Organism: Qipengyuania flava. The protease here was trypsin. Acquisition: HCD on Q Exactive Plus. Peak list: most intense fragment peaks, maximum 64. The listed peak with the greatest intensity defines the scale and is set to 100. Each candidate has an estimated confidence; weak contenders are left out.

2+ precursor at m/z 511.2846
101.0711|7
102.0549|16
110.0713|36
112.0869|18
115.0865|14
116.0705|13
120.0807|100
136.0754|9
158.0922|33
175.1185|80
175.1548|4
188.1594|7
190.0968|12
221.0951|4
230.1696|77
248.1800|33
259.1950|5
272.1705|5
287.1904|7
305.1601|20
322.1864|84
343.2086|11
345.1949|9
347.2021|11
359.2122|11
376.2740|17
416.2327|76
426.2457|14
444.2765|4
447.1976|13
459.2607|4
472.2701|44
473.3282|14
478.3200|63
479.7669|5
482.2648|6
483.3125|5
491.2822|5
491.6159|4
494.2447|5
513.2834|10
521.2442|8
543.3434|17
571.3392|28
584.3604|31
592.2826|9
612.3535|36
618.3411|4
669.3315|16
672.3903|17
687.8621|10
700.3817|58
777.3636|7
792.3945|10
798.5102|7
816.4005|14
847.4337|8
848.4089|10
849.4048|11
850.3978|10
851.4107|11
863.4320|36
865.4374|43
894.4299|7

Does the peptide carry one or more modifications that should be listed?
Yes, a TMT 6/10/11-plex tag on the N-terminus.

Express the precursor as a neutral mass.
First m/z − 1.00728, then × 2: 1020.555 Da.

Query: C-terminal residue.
Residue: arginine (R).

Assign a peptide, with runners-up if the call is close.
1. (+229.16)-GGQVEFR (prob. 98%)

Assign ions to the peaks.
101.0711: immonium Q
102.0549: immonium E
112.0869: immonium R-NH3
120.0807: immonium F
158.0922: y1-NH3
175.1185: y1
230.1696: intact tag
259.1950: a1
287.1904: b1
305.1601: y2-NH3
322.1864: y2
444.2765: a3
472.2701: b3
543.3434: a4
571.3392: b4
672.3903: a5
700.3817: b5

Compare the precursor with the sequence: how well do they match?
Calculation gives m/z 511.2850, hence an error of -0.9 ppm.

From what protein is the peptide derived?
Large ribosomal subunit protein uL1 (rplA, A0A222EY59), residues 156 to 162.

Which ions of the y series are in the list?
y1 and y2.